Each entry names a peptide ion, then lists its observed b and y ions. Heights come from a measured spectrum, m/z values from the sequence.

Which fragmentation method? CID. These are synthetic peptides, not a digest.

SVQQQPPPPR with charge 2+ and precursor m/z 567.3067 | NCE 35
175.119 10 y1+
187.108 11 b2+
272.172 13 y2+
282.169 7 y5++
315.166 35 b3+
346.198 1 y6++
369.224 99 y3+
410.227 4 y7++
443.225 38 b4+
466.277 99 y4+
474.257 100 y8++
523.791 3 y9++
563.330 44 y5+
571.283 4 b5+
668.336 25 b6+
691.389 52 y6+
765.389 20 b7+
819.447 34 y7+
862.442 8 b8+
947.506 10 y8+
959.495 2 b9+

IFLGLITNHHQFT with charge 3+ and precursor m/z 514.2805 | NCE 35
261.160 20 b2+
267.134 2 y2+
335.159 1 y5++
374.244 4 b3+
392.180 1 y6++
395.193 1 y3+
431.265 2 b4+
499.246 9 y8++
505.295 34 b9++
544.349 1 b5+
555.788 2 y9++
573.825 1 b10++
584.299 26 y10++
640.841 100 y11++
657.433 1 b6+
669.310 1 y5+
711.388 3 b12++
714.375 30 y12++
758.481 1 b7+
783.353 1 y6+
884.401 1 y7+

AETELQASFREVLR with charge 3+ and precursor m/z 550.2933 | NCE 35
175.119 1 y1+
194.139 1 y3++
201.087 7 b2+
288.203 1 y2+
302.135 2 b3+
336.711 1 y5++
387.271 1 y3+
410.245 3 y6++
431.177 1 b4+
453.761 4 y7++
489.280 7 y8++
516.314 2 y4+
544.261 39 b5+
553.309 5 y9++
567.283 1 b10++
609.851 12 y10++
631.804 1 b11++
672.320 1 b6+
672.415 1 y5+
674.373 15 y11++
681.338 1 b12++
724.896 100 y12++
737.880 3 b13++
743.357 1 b7+
789.418 1 y13++
819.484 1 y6+
830.389 1 b8+
906.516 1 y7+
977.457 1 b9+
977.553 1 y8+

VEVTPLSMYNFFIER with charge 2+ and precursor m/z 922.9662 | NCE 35
304.162 3 y2+
328.187 5 b3+
417.246 6 y3+
429.234 17 b4+
526.287 2 b5+
560.268 1 y8++
564.314 15 y4+
603.784 1 y9++
639.371 6 b6+
660.326 1 y10++
708.853 79 y11++
711.382 10 y5+
726.403 5 b7+
759.376 43 y12++
808.911 8 y13++
825.425 17 y6+
857.444 12 b8+
873.432 2 y14++
988.489 33 y7+
1020.507 5 b9+
1119.529 19 y8+
1134.550 4 b10+
1206.561 30 y9+
1281.618 6 b11+
1319.645 4 y10+
1416.698 100 y11+
1428.687 4 b12+
1517.746 12 y12+
1541.771 3 b13+
1616.814 3 y13+
1670.813 1 b14+
1745.857 1 y14+

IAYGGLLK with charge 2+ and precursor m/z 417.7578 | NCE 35
147.113 1 y1+
185.128 27 b2+
244.166 1 y5++
260.197 1 y2+
325.697 3 y6++
348.192 3 b3+
361.216 1 y7++
373.281 1 y3+
405.213 1 b4+
430.302 1 y4+
462.235 1 b5+
487.324 9 y5+
575.319 1 b6+
650.387 100 y6+
688.403 2 b7+
721.424 16 y7+

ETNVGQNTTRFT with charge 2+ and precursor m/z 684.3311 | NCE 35
231.098 2 b2+
267.134 12 y2+
345.140 8 b3+
370.190 1 y6++
423.235 22 y3+
444.209 12 b4+
462.730 2 y8++
501.230 3 b5+
512.265 5 y9++
524.283 28 y4+
551.268 9 b10++
569.286 25 y10++
619.810 6 y11++
624.802 69 b11++
625.330 69 y5+
629.289 4 b6+
739.373 26 y6+
743.332 2 b7+
844.380 4 b8+
867.432 12 y7+
924.453 100 y8+
945.427 3 b9+
1023.522 10 y9+
1101.528 14 b10+
1137.565 4 y10+
1238.612 1 y11+
1248.597 1 b11+

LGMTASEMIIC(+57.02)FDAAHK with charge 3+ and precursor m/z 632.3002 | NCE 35
271.140 1 y5++
284.172 2 y2+
302.153 3 b3+
355.209 2 y3+
403.201 7 b4+
424.690 2 y7++
426.246 3 y4+
474.238 7 b5+
481.232 5 y8++
541.273 3 y5+
561.270 3 b6+
603.294 7 y10++
667.815 8 y11++
688.341 6 y6+
690.313 3 b7+
711.331 41 y12++
746.850 62 y13++
797.374 100 y14++
821.353 10 b8+
848.372 7 y7+
862.894 68 y15++
874.894 4 b16++
891.405 71 y16++
934.437 3 b9+
961.456 4 y8+
1047.521 1 b10+
1074.540 1 y9+
1205.581 1 y10+
1207.552 1 b11+
1354.620 1 b12+
1421.655 1 y12+

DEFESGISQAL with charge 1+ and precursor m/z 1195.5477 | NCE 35
392.145 1 b3+
418.230 1 y4+
521.188 1 b4+
531.314 1 y5+
588.335 3 y6+
608.220 1 b5+
665.241 6 b6+
675.367 8 y7+
778.325 40 b7+
804.410 5 y8+
865.357 13 b8+
951.478 9 y9+
993.416 23 b9+
1064.453 100 b10+
1080.521 1 y10+

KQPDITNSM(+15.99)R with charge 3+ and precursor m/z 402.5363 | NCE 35
129.084 18 b2++
175.119 23 y1+
205.097 4 y3++
235.124 7 b4++
257.161 7 b2+
262.118 20 y4++
291.666 10 b5++
312.642 48 y5++
322.154 18 y2+
342.190 100 b6++
354.214 5 b3+
369.184 11 y6++
409.186 24 y3+
442.727 10 b8++
469.241 30 b4+
475.224 24 y8++
516.245 66 b9++
523.229 86 y4+
582.325 55 b5+
624.277 12 y5+
683.372 10 b6+
737.361 4 y6+
797.415 1 b7+

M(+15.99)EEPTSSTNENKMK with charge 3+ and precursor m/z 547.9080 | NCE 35
277.085 11 b2+
278.153 4 y2+
325.171 1 y5++
382.192 3 y6++
406.128 24 b3+
406.248 24 y3+
432.716 5 y7++
476.232 6 y8++
503.181 4 b4+
520.291 38 y4+
570.272 3 y10++
604.228 3 b5+
618.798 100 y11++
649.334 4 y5+
682.785 29 b12++
683.319 71 y12++
691.260 94 b6+
747.841 26 y13++
748.306 21 b13++
763.377 5 y6+
778.292 2 b7+
864.424 2 y7+
879.340 2 b8+
993.383 1 b9+
1038.488 1 y9+